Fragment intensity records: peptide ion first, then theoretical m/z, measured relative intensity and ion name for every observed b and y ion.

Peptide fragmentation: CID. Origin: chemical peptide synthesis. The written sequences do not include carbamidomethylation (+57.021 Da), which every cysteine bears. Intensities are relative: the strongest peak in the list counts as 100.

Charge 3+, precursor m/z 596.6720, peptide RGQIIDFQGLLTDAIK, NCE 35
214.130 : 1% [b2]
228.140 : 1% [b4^2+]
260.197 : 4% [y2]
274.158 : 1% [y5^2+]
284.682 : 3% [b5^2+]
330.700 : 2% [y6^2+]
331.234 : 3% [y3]
342.188 : 4% [b3]
342.195 : 4% [b6^2+]
387.242 : 5% [y7^2+]
415.730 : 13% [b7^2+]
415.753 : 13% [y8^2+]
446.261 : 26% [y4]
455.272 : 9% [b4]
479.759 : 30% [b8^2+]
479.782 : 30% [y9^2+]
508.270 : 36% [b9^2+]
547.309 : 70% [y5]
553.316 : 14% [y10^2+]
564.812 : 100% [b10^2+]
568.357 : 23% [b5]
610.830 : 1% [y11^2+]
621.354 : 61% [b11^2+]
660.393 : 68% [y6]
667.372 : 3% [y12^2+]
671.878 : 42% [b12^2+]
683.383 : 23% [b6]
764.910 : 28% [b14^2+]
773.477 : 10% [y7]
787.943 : 2% [y14^2+]
821.452 : 43% [b15^2+]
830.452 : 47% [b7]
830.498 : 47% [y8]
958.510 : 9% [b8]
958.557 : 9% [y9]
1015.532 : 11% [b9]
1105.625 : 1% [y10]
1128.616 : 5% [b10]
1220.652 : 1% [y11]
1528.812 : 1% [b14]

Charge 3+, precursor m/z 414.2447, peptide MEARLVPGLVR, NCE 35
175.119 : 1% [y1]
194.139 : 1% [y3^2+]
244.618 : 1% [b4^2+]
261.090 : 5% [b2]
271.176 : 100% [y5^2+]
274.187 : 2% [y2]
301.160 : 4% [b5^2+]
320.711 : 1% [y6^2+]
332.127 : 1% [b3]
350.694 : 73% [b6^2+]
377.253 : 1% [y7^2+]
387.271 : 2% [y3]
399.221 : 4% [b7^2+]
427.731 : 1% [b8^2+]
444.293 : 10% [y4]
455.303 : 1% [y8^2+]
484.273 : 1% [b9^2+]
488.229 : 3% [b4]
490.822 : 21% [y9^2+]
541.346 : 99% [y5]
555.343 : 22% [y10^2+]
601.313 : 5% [b5]
640.414 : 1% [y6]
700.381 : 37% [b6]
753.498 : 1% [y7]
854.455 : 1% [b8]

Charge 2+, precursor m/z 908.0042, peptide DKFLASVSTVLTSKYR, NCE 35
338.182 : 10% [y2]
391.198 : 10% [b3]
466.277 : 9% [y3]
475.253 : 4% [b9^2+]
484.282 : 2% [y8^2+]
504.282 : 13% [b4]
527.798 : 4% [y9^2+]
553.309 : 20% [y4]
575.319 : 25% [b5]
577.332 : 3% [y10^2+]
581.329 : 3% [b11^2+]
654.357 : 36% [y5]
656.367 : 11% [y12^2+]
662.351 : 14% [b6]
675.369 : 4% [b13^2+]
712.909 : 20% [y13^2+]
761.419 : 52% [b7]
767.441 : 63% [y6]
786.443 : 59% [y14^2+]
848.451 : 19% [b8]
850.491 : 100% [y15^2+]
866.509 : 50% [y7]

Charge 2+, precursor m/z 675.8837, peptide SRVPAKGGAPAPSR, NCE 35
244.140 : 26% [b2]
262.151 : 1% [y2]
343.209 : 15% [b3]
359.204 : 9% [y3]
377.222 : 1% [b8^2+]
420.738 : 8% [y9^2+]
430.241 : 2% [y4]
440.262 : 1% [b4]
456.257 : 2% [y10^2+]
461.267 : 2% [b10^2+]
496.785 : 4% [b11^2+]
504.783 : 29% [y11^2+]
511.299 : 5% [b5]
527.294 : 26% [y5]
545.312 : 4% [b12^2+]
554.317 : 10% [y12^2+]
588.828 : 3% [b13^2+]
598.331 : 7% [y6]
632.368 : 7% [y13^2+]
639.394 : 17% [b6]
655.352 : 16% [y7]
696.415 : 2% [b7]
712.374 : 53% [y8]
753.437 : 5% [b8]
824.474 : 26% [b9]
840.469 : 15% [y9]
911.506 : 8% [y10]
921.526 : 4% [b10]
992.564 : 45% [b11]
1008.559 : 100% [y11]
1089.616 : 4% [b12]
1107.627 : 56% [y12]
1176.648 : 9% [b13]

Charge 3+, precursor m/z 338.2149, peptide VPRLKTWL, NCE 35
132.102 : 9% [y1]
177.118 : 1% [b3^2+]
197.128 : 1% [b2]
233.660 : 1% [b4^2+]
297.708 : 1% [b5^2+]
330.708 : 1% [y5^2+]
348.232 : 1% [b6^2+]
353.230 : 1% [b3]
408.758 : 8% [y6^2+]
419.229 : 3% [y3]
457.285 : 100% [y7^2+]
466.314 : 1% [b4]
547.324 : 1% [y4]
594.409 : 2% [b5]
660.408 : 1% [y5]
695.456 : 1% [b6]

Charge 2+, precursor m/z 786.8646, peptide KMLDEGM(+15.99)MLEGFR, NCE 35
260.143 : 5% [b2]
322.187 : 3% [y2]
373.227 : 19% [b3]
379.209 : 34% [y3]
411.180 : 3% [b7^2+]
450.209 : 1% [y7^2+]
478.720 : 2% [y8^2+]
488.254 : 54% [b4]
508.251 : 38% [y4]
533.242 : 5% [b9^2+]
543.241 : 7% [y9^2+]
617.296 : 31% [b5]
621.336 : 31% [y5]
626.275 : 5% [b11^2+]
657.297 : 27% [y11^2+]
674.318 : 15% [b6]
722.817 : 31% [y12^2+]
752.376 : 34% [y6]
821.353 : 6% [b7]
899.411 : 13% [y7]
952.394 : 7% [b8]
956.433 : 73% [y8]
1065.478 : 19% [b9]
1085.475 : 100% [y9]
1194.520 : 29% [b10]
1200.502 : 42% [y10]
1251.542 : 2% [b11]
1313.586 : 47% [y11]
1398.610 : 15% [b12]
1444.627 : 28% [y12]

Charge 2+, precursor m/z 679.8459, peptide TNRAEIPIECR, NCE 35
216.098 : 2% [b2]
286.643 : 1% [b5^2+]
335.150 : 78% [y2]
343.185 : 1% [b6^2+]
372.199 : 13% [b3]
391.711 : 1% [b7^2+]
394.210 : 1% [y6^2+]
443.236 : 4% [b4]
448.253 : 1% [b8^2+]
464.192 : 4% [y3]
494.250 : 2% [y8^2+]
512.775 : 2% [b9^2+]
572.279 : 75% [b5]
572.301 : 75% [y9^2+]
577.276 : 3% [y4]
592.790 : 1% [b10^2+]
629.322 : 7% [y10^2+]
674.329 : 36% [y5]
685.363 : 15% [b6]
782.416 : 2% [b7]
787.413 : 53% [y6]
895.500 : 18% [b8]
916.456 : 15% [y7]
987.493 : 40% [y8]
1024.542 : 100% [b9]
1143.594 : 1% [y9]
1184.573 : 9% [b10]
1257.637 : 1% [y10]

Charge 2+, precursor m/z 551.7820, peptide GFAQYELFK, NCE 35
205.097 : 36% [b2]
276.134 : 28% [b3]
294.181 : 21% [y2]
404.193 : 16% [b4]
407.265 : 16% [y3]
414.219 : 5% [y6^2+]
449.737 : 66% [y7^2+]
523.271 : 6% [y8^2+]
536.308 : 26% [y4]
567.256 : 10% [b5]
696.299 : 10% [b6]
699.371 : 85% [y5]
809.383 : 21% [b7]
827.430 : 60% [y6]
898.467 : 100% [y7]
956.451 : 26% [b8]

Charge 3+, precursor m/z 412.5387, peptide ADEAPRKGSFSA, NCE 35
177.087 : 2% [y2]
187.071 : 21% [b2]
298.656 : 1% [y6^2+]
316.114 : 4% [b3]
320.656 : 1% [b6^2+]
324.155 : 1% [y3]
376.706 : 5% [y7^2+]
384.704 : 1% [b7^2+]
387.151 : 4% [b4]
425.233 : 7% [y8^2+]
460.751 : 20% [y9^2+]
484.204 : 1% [b5]
525.272 : 100% [y10^2+]
530.265 : 2% [b10^2+]
573.781 : 22% [b11^2+]
582.786 : 40% [y11^2+]
596.304 : 1% [y6]
849.458 : 1% [y8]

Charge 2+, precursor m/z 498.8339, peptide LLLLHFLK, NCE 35
147.113 : 1% [y1]
227.175 : 29% [b2]
260.197 : 2% [y2]
272.666 : 1% [y4^2+]
329.208 : 1% [y5^2+]
340.259 : 13% [b3]
369.239 : 1% [b6^2+]
385.750 : 32% [y6^2+]
407.265 : 10% [y3]
442.292 : 19% [y7^2+]
453.344 : 2% [b4]
544.324 : 23% [y4]
590.402 : 6% [b5]
657.408 : 36% [y5]
737.471 : 6% [b6]
770.492 : 100% [y6]
850.555 : 15% [b7]
883.576 : 5% [y7]

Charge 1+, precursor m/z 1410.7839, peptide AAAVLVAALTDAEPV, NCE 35
426.271 : 1% [b5]
525.340 : 1% [b6]
596.377 : 2% [b7]
667.414 : 5% [b8]
780.498 : 11% [b9]
815.415 : 1% [y8]
881.545 : 8% [b10]
985.520 : 1% [y10]
996.572 : 12% [b11]
1067.609 : 21% [b12]
1098.604 : 3% [y11]
1196.652 : 100% [b13]
1197.672 : 13% [y12]
1293.705 : 4% [b14]
1339.747 : 1% [y14]

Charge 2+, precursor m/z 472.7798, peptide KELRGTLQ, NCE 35
147.076 : 54% [y1]
258.145 : 13% [b2]
260.160 : 44% [y2]
264.169 : 2% [b4^2+]
343.203 : 10% [b6^2+]
344.211 : 9% [y6^2+]
361.208 : 4% [y3]
371.229 : 12% [b3]
399.745 : 26% [b7^2+]
408.732 : 21% [y7^2+]
418.230 : 15% [y4]
527.330 : 5% [b4]
574.331 : 13% [y5]
584.352 : 10% [b5]
685.399 : 66% [b6]
687.415 : 7% [y6]
798.483 : 100% [b7]
816.457 : 13% [y7]